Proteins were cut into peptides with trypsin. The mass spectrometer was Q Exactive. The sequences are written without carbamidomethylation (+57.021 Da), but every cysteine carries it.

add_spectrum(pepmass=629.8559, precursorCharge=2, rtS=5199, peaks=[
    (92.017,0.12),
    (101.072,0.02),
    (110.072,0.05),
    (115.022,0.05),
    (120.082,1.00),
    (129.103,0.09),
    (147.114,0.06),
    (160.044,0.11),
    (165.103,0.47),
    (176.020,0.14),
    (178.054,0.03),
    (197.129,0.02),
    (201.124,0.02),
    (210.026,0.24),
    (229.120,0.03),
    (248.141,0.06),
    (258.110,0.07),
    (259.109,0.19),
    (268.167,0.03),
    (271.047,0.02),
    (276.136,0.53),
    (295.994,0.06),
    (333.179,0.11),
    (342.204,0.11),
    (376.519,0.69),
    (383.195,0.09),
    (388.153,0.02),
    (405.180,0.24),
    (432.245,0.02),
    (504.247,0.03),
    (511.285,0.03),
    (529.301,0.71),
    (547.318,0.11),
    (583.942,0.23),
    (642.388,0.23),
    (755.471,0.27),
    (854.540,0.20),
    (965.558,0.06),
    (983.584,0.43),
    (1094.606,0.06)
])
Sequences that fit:
  FQEVILPVADK (firm)
Modifications: none
Error: +0.3 ppm
Intensity explained: 67%
Bond coverage: 8 of 10
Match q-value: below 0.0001
Marked peaks: 101.072: imm. Q; 120.082: imm. F; 129.103: y1-H2O+; 147.114: y1+; 197.129: internal PV; 201.124: internal EV-CO; 229.120: internal EV; 248.141: a2+; 258.110: internal QE; 259.109: b2-NH3+; 268.167: internal PVA; 276.136: b2+; 333.179: y3+; 342.204: internal EVI; 383.195: internal PVAD; 388.153: b3-NH3+; 405.180: b3+; 432.245: y4+; 504.247: b4+; 511.285: y5-H2O+; 529.301: y5+; 547.318: y10-H2O++; 642.388: y6+; 755.471: y7+; 854.540: y8+; 983.584: y9+